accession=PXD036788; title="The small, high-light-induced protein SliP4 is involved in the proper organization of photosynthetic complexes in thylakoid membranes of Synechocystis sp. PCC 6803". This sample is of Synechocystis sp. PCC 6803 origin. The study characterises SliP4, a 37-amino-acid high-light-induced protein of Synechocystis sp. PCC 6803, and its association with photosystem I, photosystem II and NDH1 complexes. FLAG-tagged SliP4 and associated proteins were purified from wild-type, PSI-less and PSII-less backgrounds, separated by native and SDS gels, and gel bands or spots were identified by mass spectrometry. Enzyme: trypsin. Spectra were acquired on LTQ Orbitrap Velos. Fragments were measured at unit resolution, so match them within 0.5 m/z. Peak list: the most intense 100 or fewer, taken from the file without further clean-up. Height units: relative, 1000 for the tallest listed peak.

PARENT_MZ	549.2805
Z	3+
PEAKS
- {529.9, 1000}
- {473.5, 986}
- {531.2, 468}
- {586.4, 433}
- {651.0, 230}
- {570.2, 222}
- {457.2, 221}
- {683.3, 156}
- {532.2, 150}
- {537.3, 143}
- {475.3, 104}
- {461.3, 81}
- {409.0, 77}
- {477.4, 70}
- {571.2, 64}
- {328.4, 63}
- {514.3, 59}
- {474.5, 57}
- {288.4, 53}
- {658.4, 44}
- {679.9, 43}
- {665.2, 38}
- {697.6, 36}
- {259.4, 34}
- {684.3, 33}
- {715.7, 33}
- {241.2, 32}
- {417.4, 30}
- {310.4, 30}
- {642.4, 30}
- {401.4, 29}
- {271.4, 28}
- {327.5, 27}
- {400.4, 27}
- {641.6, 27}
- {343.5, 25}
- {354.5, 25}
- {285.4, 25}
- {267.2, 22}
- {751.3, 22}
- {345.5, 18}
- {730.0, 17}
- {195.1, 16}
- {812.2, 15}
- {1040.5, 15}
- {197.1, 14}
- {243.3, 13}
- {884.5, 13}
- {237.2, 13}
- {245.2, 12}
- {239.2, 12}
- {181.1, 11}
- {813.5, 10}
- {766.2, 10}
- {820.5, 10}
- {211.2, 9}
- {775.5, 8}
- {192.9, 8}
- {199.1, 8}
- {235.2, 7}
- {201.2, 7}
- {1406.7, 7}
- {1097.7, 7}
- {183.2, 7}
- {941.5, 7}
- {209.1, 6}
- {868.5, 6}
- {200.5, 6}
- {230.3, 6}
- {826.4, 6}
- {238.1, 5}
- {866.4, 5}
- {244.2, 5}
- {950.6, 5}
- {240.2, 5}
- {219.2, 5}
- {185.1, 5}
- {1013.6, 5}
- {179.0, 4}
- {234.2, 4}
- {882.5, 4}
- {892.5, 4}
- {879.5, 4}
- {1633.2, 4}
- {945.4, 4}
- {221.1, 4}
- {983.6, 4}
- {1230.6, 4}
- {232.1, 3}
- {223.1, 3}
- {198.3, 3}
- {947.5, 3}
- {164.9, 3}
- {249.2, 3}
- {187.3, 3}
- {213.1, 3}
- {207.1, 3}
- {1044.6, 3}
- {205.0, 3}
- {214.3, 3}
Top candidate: ESEELIEEVGKDLR
Certainty: almost certain, 98%
Explained intensity: 67% | Backbone bonds with an ion: 6 of 13 | Protein: Ketol-acid reductoisomerase (NADP(+)) (ilvC, P29107) | Protein positions: 309-322
Peak labels:
288.4 y(2)
409.0 y(7) 2+
473.5 y(8) 2+
586.4 y(10) 2+
651.0 y(11) 2+
715.7 y(12) 2+
477.4 y(12) 3+
475.3 b(4)
679.9 b(12) 2+
271.4 y(2)-NH3
514.3 y(4)-NH3
457.2 b(4)-H2O
570.2 b(5)-H2O
683.3 b(6)-H2O
529.9 y(9) 2+ or b(9) 2+
571.2 b(5)-H2O 13C
684.3 b(6)-H2O 13C